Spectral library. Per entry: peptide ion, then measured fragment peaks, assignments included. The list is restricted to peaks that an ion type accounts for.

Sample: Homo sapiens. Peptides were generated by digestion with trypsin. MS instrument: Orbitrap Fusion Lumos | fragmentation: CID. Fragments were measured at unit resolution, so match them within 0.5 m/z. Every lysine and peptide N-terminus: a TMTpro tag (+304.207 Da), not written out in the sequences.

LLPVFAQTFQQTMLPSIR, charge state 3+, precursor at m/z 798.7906
472.4	98	y4
473.3	30	y4+i
531.5	8	b2
585.4	21	y5
586.4	11	y5+i
716.5	8	y6
717.5	4	y6+i
727.6	5	b4
817.5	5	y7
905.9	22	b13²⁺
962.4	100	b14²⁺
Confidence in the match: secure

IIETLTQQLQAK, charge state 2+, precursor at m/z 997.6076
390.4	20	a1
418.3	62	b1
451.4	88	y1
522.4	59	y2
531.4	49	b2
632.6	20	a3
633.5	29	y3-NH3
650.5	53	y3
660.5	52	b3
761.5	36	b4
763.5	65	y4
856.5	27	b5-H2O
874.6	86	b5
875.6	24	b5+i
891.6	49	y5
892.5	19	y5+i
957.6	21	b6-H2O
975.7	70	b6
976.6	25	b6+i
988.9	100	precursor-H2O²⁺
1019.6	29	y6
1103.7	49	b7
1104.7	21	b7+i
1120.7	89	y7
1121.7	33	y7+i
1231.7	69	b8
1232.7	36	b8+i
1233.8	40	y8
1234.8	18	y8+i
1334.8	69	y9
1335.7	23	y9+i
1344.8	88	b9
1345.8	40	b9+i
1463.8	64	y10
1464.8	38	y10+i
1472.9	72	b10
1473.9	42	b10+i
1543.9	72	b11
1544.8	41	b11+i
1576.9	86	y11
1578.0	43	y11+i
Confidence in the match: secure